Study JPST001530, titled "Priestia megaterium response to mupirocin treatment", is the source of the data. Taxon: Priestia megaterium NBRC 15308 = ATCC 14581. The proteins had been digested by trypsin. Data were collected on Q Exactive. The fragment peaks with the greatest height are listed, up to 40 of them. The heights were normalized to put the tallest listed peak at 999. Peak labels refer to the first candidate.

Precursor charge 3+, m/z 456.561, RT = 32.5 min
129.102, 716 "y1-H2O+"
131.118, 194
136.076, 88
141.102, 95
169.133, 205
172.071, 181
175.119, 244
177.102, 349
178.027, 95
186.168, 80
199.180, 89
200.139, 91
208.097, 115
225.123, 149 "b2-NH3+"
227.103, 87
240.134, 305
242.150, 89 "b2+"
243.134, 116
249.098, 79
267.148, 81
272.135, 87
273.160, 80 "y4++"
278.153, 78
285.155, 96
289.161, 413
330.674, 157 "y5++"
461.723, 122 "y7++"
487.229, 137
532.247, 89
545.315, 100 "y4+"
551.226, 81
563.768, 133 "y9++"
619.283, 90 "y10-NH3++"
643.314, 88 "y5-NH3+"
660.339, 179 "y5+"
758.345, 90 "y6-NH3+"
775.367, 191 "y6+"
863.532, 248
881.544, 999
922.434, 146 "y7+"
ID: LQGFFDDRNQK
Probability: 0.99
PTMs: none
Calculated monoisotopic mass: 1366.6630 Da
Intensity explained: 33%
Bonds covered: 5 of 10
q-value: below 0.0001
Source protein: DUF1027 domain-containing protein (BG04_1972, A0A0B6A8M9)
Order taken from the database: L1-Q2, G3-F4, R8-K11